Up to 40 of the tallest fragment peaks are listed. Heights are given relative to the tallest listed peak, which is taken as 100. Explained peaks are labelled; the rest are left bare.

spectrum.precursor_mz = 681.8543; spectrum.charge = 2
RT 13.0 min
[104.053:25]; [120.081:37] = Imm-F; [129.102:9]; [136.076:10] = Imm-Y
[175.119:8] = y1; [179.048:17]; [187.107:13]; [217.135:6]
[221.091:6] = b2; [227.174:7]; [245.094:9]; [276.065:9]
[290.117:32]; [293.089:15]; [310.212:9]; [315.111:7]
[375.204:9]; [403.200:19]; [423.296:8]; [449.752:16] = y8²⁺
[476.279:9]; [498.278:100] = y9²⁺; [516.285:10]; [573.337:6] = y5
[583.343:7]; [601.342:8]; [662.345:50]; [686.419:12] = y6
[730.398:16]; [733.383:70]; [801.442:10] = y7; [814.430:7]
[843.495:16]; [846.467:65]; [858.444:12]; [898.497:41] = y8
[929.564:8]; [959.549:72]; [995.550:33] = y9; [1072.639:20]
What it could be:
* YGFPPDLTLSPR (confidence 99%)
Mods: none; Elemental formula: C64H95N15O18; Mass error: -2.9 ppm; Intensity explained: 33%

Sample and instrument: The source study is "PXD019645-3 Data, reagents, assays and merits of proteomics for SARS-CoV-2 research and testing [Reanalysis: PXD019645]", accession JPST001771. Sample conditions: material: cells. Digestion enzyme: trypsin. Run on Orbitrap Fusion Lumos.